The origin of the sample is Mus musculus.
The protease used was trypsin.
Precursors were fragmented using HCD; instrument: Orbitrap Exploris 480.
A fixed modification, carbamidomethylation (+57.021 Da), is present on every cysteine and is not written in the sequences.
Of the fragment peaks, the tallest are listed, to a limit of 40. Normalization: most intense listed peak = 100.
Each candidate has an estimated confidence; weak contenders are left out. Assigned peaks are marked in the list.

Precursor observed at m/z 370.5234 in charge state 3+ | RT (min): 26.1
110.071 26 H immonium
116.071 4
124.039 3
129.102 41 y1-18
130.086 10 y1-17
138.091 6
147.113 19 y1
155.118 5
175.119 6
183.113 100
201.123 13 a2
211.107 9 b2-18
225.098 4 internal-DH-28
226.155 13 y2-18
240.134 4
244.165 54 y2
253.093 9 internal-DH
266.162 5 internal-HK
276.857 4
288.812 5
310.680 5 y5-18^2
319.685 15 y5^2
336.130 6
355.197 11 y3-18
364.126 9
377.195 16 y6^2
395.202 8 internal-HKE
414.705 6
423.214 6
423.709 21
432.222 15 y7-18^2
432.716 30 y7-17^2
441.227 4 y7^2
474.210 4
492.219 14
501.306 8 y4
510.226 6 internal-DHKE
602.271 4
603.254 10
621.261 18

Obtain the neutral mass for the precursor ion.
That works out to 1108.548 Da: (m/z − 1.00728) × 3.

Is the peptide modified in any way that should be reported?
Negative.

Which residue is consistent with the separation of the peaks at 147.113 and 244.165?
Gap of 97.052 observed, consistent with residue mass 97.053 for proline (P).

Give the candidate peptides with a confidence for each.
1) EVQDHKEPK 99%

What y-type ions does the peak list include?
y1, y2, y4, y5, y6 and y7.

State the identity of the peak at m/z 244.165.
The peak at m/z 244.165 is assigned to y2, which represents the last 2 residues (PK), charge 1+.